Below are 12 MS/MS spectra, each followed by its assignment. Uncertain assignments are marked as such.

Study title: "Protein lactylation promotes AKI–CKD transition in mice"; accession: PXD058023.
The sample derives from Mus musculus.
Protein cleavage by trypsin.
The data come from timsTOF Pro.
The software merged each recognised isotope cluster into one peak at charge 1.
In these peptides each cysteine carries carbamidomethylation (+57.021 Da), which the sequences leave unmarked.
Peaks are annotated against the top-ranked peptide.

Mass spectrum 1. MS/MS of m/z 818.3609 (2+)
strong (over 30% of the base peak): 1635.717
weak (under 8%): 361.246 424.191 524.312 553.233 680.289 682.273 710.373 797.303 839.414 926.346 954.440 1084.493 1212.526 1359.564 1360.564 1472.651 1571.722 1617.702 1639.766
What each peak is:
361.246	y2
524.312	y3
710.373	y5
839.414	y6
954.440	y7
1212.526	y9
1359.564	y10
680.289	y10^2
1472.651	y11
424.191	b3
553.233	b4
682.273	b5
797.303	b6
926.346	b7
1635.717	prec
Top hit: YLM(ox)EEDEDAYK(hib)K
Posterior probability: 0.90
Modifications: oxidation on M3 and hydroxyisobutyrylation on K11
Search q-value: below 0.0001
Protein's organism: Mus musculus

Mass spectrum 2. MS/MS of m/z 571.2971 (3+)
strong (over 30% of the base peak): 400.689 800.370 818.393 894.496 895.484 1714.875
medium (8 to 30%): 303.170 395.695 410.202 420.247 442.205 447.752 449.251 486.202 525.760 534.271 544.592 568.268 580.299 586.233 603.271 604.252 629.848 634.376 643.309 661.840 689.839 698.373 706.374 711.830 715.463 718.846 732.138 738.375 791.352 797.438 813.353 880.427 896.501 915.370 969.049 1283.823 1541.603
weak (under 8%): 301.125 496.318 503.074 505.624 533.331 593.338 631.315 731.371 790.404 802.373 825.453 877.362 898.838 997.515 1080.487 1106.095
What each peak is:
420.247	y4
533.331	y5
634.376	y6
797.438	y7
894.496	y8
447.752	y8^2
706.374	y12^2
301.125	b2
604.252	b5
818.393	b6
303.170	y3-H2O
586.233	b5-H2O
800.370	b6-H2O
400.689	b6-H2O^2
731.371	b12-NH3^2
Top hit: YHMATK(hib)PYTIVSSK
Posterior probability: 0.90
Modifications: hydroxyisobutyrylation on K6
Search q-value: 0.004
Protein's organism: Mus musculus

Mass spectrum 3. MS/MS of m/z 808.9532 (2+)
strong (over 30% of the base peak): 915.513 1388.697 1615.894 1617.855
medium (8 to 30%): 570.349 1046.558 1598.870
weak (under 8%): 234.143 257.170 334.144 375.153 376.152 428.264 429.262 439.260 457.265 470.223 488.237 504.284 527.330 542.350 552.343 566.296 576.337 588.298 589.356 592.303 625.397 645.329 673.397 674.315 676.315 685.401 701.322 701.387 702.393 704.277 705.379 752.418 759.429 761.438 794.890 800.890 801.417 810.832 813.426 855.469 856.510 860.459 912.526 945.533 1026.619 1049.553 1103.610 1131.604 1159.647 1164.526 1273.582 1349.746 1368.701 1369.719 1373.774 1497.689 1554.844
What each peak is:
234.143	y2
576.337	y6
915.513	y9
1046.558	y10
1159.647	y11
1373.774	y12
457.265	b3
570.349	b4
701.387	b5
439.260	b3-H2O
552.343	b4-H2O
429.262	a3
673.397	a5
1615.894	prec
702.393	b5 13C
Top hit: LEK(hib)LMPEIVATASK selected as M+1
Posterior probability: 0.40

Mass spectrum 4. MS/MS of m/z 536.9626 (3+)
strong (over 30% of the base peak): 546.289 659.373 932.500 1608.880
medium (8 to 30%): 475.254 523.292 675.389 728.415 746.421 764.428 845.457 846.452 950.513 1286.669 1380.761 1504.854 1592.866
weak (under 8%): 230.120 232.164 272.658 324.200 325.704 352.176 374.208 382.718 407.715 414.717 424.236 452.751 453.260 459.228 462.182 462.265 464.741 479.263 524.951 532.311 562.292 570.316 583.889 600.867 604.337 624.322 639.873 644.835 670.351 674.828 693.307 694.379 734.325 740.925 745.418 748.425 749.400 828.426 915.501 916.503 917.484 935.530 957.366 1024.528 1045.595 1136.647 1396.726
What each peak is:
475.254	y4
546.289	y5
659.373	y6
845.457	y7
916.503	y8
1380.761	y11
764.428	b6
382.718	b6^2
950.513	b7
828.426	y7-NH3
414.717	y7-NH3^2
562.292	b4-H2O
675.389	b5-H2O
746.421	b6-H2O
374.208	b6-NH3^2
932.500	b7-H2O
1045.595	b8-H2O
523.292	b8-H2O^2
1608.880	prec
Top hit: EVK(hib)HIAWLAEQAK
Posterior probability: 0.90
Modifications: hydroxyisobutyrylation on K3
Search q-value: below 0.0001
Protein's organism: Mus musculus

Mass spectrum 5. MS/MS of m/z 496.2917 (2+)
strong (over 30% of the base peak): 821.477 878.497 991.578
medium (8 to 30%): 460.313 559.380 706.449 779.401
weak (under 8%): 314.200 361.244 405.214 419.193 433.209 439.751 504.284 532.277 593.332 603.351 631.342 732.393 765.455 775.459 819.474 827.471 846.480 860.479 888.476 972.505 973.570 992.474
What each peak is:
361.244	y2
460.313	y3
559.380	y4
706.449	y5
821.477	y6
878.497	y7
439.751	y7^2
433.209	b4
532.277	b5
631.342	b6
860.479	y7-H2O
827.471	b7-H2O
405.214	a4
504.284	a5
603.351	a6
991.578	prec
419.193	int GDFV
Top hit: IGDFVVK(hib)K
Posterior probability: 0.85
Modifications: hydroxyisobutyrylation on K7
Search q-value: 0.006
Protein's organism: Mus musculus

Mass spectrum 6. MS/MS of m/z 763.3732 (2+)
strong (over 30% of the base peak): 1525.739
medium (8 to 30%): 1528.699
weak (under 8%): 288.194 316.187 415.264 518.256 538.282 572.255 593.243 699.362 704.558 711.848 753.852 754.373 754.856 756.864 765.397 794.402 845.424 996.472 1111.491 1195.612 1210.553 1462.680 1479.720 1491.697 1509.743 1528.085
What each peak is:
518.256	y4
794.402	y6
996.472	y8
1111.491	y9
1210.553	y10
316.187	b2
845.424	b7
288.194	a2
754.373	prec-H2O^2
754.856	prec-NH3^2
1525.739	prec
Top hit: TK(hib)VDSDLYNEQK
Posterior probability: 0.90
Modifications: hydroxyisobutyrylation on K2
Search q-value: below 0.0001
Protein's organism: Mus musculus

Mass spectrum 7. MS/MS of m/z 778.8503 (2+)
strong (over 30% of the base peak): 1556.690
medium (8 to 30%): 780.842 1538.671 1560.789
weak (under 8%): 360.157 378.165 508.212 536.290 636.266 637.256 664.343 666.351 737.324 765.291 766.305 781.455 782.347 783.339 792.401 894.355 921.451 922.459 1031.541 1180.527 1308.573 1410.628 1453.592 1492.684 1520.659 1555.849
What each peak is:
536.290	y3
664.343	y4
792.401	y5
921.451	y6
1308.573	y9
378.165	b3
765.291	b6
360.157	b3-H2O
1556.690	prec
922.459	y6 13C
Top hit: FTEEEEQQM(ox)K(hib)R
Posterior probability: 0.40

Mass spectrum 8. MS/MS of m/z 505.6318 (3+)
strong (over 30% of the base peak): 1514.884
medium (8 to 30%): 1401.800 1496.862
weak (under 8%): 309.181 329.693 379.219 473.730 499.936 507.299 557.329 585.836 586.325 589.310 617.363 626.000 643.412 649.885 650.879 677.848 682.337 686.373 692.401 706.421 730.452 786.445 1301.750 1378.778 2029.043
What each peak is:
617.363	y5
309.181	y5^2
730.452	y6
650.879	y10^2
1401.800	y11
557.329	b4
686.373	b5
692.401	y11-H2O^2
1514.884	prec
Top hit: ITK(hib)QEVLNDLKK
Posterior probability: 0.85
Modifications: hydroxyisobutyrylation on K3
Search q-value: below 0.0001

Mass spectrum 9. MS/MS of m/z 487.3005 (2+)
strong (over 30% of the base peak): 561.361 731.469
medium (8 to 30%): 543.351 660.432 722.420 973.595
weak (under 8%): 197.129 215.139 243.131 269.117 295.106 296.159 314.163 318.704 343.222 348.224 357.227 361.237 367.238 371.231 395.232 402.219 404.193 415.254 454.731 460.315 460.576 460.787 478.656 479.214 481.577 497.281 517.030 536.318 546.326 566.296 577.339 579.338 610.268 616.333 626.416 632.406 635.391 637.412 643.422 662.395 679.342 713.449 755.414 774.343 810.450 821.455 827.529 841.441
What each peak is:
460.315	y3
561.361	y4
660.432	y5
731.469	y6
243.131	b2
543.351	y4-H2O
713.449	y6-H2O
357.227	y6-H2O^2
827.529	y7-NH3
296.159	b3-H2O
395.232	b4-H2O
810.450	b7-NH3
215.139	a2
973.595	prec
371.231	int AVTV
415.254	int TVK(hib)
Top hit: EIAVTVK(hib)K
Posterior probability: 0.75
Next best: EIAVTVKK(hib), probability 0.10
Protein's organism: Mus musculus

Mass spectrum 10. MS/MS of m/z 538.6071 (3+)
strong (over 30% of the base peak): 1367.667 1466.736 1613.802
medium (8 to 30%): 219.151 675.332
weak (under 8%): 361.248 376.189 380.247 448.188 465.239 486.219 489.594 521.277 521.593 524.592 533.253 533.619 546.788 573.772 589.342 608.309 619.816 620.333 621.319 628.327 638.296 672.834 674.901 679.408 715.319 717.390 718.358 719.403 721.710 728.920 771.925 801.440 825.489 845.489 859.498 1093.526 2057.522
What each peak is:
361.248	y2
521.277	y3
620.333	y4
717.390	y5
845.489	y6
619.816	y9^2
1367.667	y10
1466.736	y11
376.189	b3
1093.526	b9
675.332	y10-H2O^2
219.151	a2
1613.802	prec
Top hit: FVEFDMKPVCK(hib)K
Posterior probability: 0.85
Modifications: hydroxyisobutyrylation on K11
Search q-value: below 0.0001
Protein's organism: Mus musculus

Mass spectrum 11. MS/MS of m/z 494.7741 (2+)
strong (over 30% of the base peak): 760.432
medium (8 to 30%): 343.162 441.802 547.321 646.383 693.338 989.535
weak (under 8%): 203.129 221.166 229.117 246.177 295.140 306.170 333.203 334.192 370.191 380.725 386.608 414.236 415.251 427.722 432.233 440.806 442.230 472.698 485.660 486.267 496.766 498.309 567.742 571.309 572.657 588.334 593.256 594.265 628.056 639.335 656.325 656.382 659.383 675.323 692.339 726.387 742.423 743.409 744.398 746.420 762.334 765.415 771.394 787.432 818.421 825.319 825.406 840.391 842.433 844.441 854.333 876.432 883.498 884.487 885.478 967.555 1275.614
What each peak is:
547.321	y3
646.383	y4
760.432	y5
380.725	y5^2
229.117	b2
343.162	b3
442.230	b4
842.433	b6
743.409	y5-NH3
639.335	b5-NH3
825.406	b6-NH3
414.236	a4
486.267	prec-NH3^2
Top hit: DINVK(hib)WK
Posterior probability: 0.85
Modifications: hydroxyisobutyrylation on K5
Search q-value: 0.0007

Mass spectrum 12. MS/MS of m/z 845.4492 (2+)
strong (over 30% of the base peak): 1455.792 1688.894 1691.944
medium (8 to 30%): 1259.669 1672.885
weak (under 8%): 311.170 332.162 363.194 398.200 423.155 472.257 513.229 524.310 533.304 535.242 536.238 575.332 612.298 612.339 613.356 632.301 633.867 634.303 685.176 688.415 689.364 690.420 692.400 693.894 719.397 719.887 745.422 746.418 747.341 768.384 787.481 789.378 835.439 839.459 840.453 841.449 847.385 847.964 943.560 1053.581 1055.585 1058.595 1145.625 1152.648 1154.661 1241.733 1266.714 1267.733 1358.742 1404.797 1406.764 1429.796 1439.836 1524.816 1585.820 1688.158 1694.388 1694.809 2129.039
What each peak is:
575.332	y3
688.415	y4
787.481	y5
943.560	y7
1058.595	y8
1145.625	y9
1259.669	y10
1358.742	y11
1455.792	y12
332.162	b3
632.301	b6
747.341	b7
719.397	y12-H2O^2
719.887	y12-NH3^2
1585.820	y13-NH3
311.170	int PVN
398.200	int PVNS
513.229	int PVNSD
612.298	int PVNSDV
Top hit: SFPVNSDVGVLK(hib)WR
Posterior probability: 0.90
Modifications: hydroxyisobutyrylation on K12
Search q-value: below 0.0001
Protein's organism: Mus musculus